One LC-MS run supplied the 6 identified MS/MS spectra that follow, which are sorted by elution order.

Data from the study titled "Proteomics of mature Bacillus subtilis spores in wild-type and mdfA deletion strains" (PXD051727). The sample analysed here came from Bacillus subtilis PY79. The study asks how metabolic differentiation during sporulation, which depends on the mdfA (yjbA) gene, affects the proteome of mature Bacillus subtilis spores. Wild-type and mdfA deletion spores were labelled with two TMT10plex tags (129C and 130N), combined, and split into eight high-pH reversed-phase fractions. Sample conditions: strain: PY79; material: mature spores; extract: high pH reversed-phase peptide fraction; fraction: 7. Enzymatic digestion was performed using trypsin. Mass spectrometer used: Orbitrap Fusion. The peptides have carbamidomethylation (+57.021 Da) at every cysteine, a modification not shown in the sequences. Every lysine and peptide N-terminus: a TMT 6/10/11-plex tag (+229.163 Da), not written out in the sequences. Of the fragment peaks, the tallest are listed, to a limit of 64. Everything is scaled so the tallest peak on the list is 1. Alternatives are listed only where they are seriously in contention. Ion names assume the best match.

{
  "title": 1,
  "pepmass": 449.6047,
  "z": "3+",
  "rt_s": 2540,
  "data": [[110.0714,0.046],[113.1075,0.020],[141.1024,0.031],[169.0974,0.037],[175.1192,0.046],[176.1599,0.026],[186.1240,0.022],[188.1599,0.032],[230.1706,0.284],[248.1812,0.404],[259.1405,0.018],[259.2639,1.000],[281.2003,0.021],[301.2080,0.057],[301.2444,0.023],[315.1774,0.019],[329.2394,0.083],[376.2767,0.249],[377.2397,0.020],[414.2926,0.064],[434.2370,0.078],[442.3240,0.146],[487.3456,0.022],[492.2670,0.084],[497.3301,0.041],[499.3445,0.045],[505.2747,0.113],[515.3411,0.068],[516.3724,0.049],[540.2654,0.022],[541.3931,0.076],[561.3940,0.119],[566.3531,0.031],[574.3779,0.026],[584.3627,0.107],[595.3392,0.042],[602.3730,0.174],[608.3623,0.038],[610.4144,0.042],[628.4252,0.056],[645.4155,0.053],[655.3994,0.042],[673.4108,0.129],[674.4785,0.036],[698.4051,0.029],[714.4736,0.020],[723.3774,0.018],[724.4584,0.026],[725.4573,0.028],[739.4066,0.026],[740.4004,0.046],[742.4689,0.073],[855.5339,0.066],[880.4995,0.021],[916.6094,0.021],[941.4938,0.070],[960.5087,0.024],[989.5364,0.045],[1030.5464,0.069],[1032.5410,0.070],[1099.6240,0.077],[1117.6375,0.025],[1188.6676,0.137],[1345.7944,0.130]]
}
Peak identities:
175.1192: y1
230.1706: whole tag
259.1405: y2-17
301.2444: a1
329.2394: b1
434.2370: y4
442.3240: b2
505.2747: y5
541.3931: b3
610.4144: b4-18
628.4252: b4
673.4108: prec(2+)
714.4736: a5
724.4584: b5-18
725.4573: b5-18 M+1
742.4689: b5
Rank 1: VIVSNVAGTTR at M+1 - confident, 99%

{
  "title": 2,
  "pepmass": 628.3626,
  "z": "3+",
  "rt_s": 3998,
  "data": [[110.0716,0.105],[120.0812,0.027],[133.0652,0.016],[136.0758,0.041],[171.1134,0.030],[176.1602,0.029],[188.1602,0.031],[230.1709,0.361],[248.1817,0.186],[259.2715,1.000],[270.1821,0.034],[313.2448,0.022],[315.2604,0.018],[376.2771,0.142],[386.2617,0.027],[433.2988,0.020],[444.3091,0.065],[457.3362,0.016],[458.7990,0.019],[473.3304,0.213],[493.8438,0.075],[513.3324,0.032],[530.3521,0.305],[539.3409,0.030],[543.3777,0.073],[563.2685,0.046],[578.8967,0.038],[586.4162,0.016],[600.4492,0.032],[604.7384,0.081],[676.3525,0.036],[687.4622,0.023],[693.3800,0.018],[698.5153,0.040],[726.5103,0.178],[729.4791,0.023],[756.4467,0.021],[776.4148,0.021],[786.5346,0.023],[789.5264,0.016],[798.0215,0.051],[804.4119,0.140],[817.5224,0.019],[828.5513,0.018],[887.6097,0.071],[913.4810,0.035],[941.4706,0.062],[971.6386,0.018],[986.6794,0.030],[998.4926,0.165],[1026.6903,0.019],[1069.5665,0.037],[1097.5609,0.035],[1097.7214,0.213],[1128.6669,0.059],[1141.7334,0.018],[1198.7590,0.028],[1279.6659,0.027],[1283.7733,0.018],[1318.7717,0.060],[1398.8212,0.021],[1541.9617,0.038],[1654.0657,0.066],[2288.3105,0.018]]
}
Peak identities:
110.0716: Imm-H
230.1709: whole tag
376.2771: y1
473.3304: y2
563.2685: b2
586.4162: y3
676.3525: b3
687.4622: y4
776.4148: a4
786.5346: y5
804.4119: b4
913.4810: a5
941.4706: b5
998.4926: b6
1069.5665: a7
1097.5609: b7
1279.6659: b9-18
Rank 1: W[+31.9898]DLQHGVVTIPK - fairly confident, 90%

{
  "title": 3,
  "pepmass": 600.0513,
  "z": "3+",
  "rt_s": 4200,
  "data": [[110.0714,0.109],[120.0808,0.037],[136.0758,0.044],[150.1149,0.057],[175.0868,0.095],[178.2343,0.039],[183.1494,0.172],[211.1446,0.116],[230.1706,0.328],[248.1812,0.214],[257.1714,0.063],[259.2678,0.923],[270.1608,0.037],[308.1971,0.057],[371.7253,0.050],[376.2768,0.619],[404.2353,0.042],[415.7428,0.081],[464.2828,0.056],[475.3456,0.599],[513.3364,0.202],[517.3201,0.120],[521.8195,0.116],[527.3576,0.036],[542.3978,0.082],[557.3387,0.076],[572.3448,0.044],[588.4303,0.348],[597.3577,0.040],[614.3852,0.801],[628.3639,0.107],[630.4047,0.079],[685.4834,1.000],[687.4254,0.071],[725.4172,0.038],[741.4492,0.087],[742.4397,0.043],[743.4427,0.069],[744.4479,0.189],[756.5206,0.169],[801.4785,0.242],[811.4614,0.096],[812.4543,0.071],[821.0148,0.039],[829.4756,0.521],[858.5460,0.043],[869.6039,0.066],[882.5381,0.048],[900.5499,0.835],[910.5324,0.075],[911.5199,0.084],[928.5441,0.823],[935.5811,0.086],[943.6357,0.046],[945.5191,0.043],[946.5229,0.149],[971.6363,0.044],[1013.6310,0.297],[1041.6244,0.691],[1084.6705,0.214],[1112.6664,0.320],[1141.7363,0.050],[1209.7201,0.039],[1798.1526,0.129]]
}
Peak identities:
183.1494: int PL-28
211.1446: int PL
230.1706: whole tag
371.7253: b4(2+)
376.2768: y1
475.3456: y2
588.4303: y3
597.3577: b3-17
614.3852: b3
685.4834: y4
725.4172: b4-17
742.4397: b4
743.4427: b4 M+1
756.5206: y5
801.4785: a5
811.4614: b5-18
812.4543: b5-17
829.4756: b5
869.6039: y6
900.5499: a6
910.5324: b6-18
911.5199: b6-17
928.5441: b6
1013.6310: a7
1041.6244: b7
1084.6705: a8
1112.6664: b8
1209.7201: b9
Rank 1: RIDQSVLAPLVK at M+1 - confident, 99%

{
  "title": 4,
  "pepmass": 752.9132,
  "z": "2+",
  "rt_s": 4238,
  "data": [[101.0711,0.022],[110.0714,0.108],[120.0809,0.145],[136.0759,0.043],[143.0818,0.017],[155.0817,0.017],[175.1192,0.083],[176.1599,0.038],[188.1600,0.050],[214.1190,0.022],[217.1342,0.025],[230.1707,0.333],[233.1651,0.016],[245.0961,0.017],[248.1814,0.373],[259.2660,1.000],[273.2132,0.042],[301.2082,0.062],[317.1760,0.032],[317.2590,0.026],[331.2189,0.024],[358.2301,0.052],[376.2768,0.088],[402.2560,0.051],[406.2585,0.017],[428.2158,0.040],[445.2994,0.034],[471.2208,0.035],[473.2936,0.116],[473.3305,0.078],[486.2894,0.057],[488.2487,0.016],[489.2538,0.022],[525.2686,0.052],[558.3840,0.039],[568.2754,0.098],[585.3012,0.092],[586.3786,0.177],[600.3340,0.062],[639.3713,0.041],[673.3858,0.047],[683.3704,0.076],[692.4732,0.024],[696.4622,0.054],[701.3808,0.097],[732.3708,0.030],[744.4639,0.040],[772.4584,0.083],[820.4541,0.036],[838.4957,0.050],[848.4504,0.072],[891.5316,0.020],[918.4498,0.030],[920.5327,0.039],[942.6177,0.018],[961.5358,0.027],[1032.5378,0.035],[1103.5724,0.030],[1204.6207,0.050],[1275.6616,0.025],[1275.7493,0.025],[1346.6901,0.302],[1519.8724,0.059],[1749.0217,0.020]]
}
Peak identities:
120.0809: Imm-F
175.1192: y1
230.1707: whole tag
273.2132: a1
301.2082: b1
402.2560: b2
445.2994: a3
471.2208: y4-17
473.2936: b3
488.2487: y4
558.3840: a4
568.2754: y5-17
585.3012: y5
586.3786: b4
732.3708: y6
744.4639: a5
772.4584: b5
918.4498: y7
Rank 1: ATALWFPPSER at M+1 - confident, 99%

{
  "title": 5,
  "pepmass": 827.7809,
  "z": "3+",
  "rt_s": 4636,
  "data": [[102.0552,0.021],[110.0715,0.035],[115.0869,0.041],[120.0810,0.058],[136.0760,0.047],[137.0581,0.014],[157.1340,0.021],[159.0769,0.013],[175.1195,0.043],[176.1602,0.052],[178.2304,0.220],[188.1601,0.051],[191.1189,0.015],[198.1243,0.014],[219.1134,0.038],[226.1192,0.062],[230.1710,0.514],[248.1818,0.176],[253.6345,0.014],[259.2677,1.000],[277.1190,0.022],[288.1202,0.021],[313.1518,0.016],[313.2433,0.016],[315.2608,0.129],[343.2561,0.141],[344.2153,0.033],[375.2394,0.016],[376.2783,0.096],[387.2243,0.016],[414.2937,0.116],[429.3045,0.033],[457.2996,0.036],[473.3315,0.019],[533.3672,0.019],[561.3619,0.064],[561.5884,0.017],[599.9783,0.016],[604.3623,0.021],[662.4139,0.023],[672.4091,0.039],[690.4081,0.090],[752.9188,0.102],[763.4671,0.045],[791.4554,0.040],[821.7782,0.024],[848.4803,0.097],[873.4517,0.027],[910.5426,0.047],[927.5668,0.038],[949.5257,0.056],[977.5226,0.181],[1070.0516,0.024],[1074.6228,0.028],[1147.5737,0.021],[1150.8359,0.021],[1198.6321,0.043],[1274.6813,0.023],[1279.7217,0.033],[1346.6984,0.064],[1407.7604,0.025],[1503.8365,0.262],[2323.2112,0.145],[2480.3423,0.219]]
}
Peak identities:
102.0552: Imm-E
120.0810: Imm-F
136.0760: Imm-Y
230.1710: whole tag
288.1202: int ETG
313.1518: int PQS
315.2608: a1
343.2561: b1
376.2783: y1
414.2937: b2
533.3672: a3
561.3619: b3
662.4139: a4
690.4081: b4
763.4671: y4-17
791.4554: b5
821.7782: prec-17(3+)
848.4803: b6
910.5426: y5-17
927.5668: y5
949.5257: a7
977.5226: b7
1503.8365: y10
2480.3423: prec
Rank 1: IAFETGEPQSTYFTFRK at M+1 - fairly confident, 90% or IAFETGEPQ[+0.9840]STYFTFRK - doubtful, 10%

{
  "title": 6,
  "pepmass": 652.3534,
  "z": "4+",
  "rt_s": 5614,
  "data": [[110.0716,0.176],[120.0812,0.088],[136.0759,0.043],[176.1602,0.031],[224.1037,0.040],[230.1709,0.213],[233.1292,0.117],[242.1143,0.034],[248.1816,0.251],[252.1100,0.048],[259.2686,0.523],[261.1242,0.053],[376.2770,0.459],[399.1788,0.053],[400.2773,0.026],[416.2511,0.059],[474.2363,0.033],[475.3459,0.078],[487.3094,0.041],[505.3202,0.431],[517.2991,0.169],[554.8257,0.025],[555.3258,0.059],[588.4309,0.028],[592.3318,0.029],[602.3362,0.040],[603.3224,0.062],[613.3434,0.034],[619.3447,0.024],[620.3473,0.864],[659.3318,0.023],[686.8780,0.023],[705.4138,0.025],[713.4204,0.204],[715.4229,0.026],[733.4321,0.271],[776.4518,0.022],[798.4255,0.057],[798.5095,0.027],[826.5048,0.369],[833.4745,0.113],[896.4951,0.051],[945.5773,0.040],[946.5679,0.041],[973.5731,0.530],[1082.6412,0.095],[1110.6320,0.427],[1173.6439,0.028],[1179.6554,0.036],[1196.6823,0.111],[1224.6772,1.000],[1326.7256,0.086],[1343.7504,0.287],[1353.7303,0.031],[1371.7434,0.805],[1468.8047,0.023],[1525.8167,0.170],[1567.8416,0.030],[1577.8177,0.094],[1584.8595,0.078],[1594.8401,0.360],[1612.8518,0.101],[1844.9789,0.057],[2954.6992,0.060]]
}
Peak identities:
110.0716: Imm-H
120.0812: Imm-F
136.0759: Imm-Y
224.1037: int PGS-18
230.1709: whole tag
233.1292: int PY-28
242.1143: int PGS
252.1100: int HN
261.1242: int PY
376.2770: y1
399.1788: int FHN
416.2511: b1
487.3094: y2-18
505.3202: y2
517.2991: b2
602.3362: y3-18
603.3224: y3-17
620.3473: y3
713.4204: b4
715.4229: y4-18
733.4321: y4
798.5095: a5
826.5048: b5
896.4951: y5
945.5773: a6
973.5731: b6
1082.6412: a7
1110.6320: b7
1196.6823: a8
1224.6772: b8
1343.7504: a9
1353.7303: b9-18
1371.7434: b9
1468.8047: b10
1525.8167: b11
1584.8595: a12
1594.8401: b12-18
1612.8518: b12
Rank 1: WTPVLFHNFPGSPYLN[+0.9840]EK at M+1 - fairly confident, 90%